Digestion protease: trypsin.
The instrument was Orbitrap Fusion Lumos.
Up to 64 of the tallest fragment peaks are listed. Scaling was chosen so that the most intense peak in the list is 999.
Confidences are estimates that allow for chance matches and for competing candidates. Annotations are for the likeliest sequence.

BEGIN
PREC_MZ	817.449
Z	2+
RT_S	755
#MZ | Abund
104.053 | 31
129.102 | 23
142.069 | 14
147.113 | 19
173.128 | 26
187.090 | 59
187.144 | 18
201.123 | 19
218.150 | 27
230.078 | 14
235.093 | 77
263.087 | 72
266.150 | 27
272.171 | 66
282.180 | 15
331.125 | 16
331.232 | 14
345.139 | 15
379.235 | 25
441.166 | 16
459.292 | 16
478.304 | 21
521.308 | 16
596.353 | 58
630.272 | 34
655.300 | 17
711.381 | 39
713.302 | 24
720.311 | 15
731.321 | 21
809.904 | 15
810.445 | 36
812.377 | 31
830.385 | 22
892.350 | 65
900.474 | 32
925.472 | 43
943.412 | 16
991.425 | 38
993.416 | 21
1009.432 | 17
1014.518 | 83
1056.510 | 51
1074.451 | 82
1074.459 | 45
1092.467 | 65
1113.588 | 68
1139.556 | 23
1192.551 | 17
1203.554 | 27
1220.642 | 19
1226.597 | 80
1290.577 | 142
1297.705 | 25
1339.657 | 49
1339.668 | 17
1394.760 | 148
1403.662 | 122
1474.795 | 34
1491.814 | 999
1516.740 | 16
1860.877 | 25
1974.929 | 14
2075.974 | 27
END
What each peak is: 272.17: y2 +PR; 900.47: y8; 1014.52: y9 +N; 1113.59: y10 +V; 1297.71: y12 +AL; 1394.76: y13 +P; 1491.81: y14 +P; 521.31: b6; 1474.80: y14-NH3; 173.13: LS-CO internal; 201.12: LS internal; 266.15: APP internal; 282.18: PAL internal; 379.24: PPAL internal; 478.30: PPALV internal
Top candidate: AAPPALVNGLELSEPR, 90%
PTMs: none | Molecular formula: C72H120N20O23 | Calculated monoisotopic mass: 1632.8835 Da | Neutral mass: 1632.883 Da | Residues the ladder does not order: A5-L6, G9-E14, P15-R16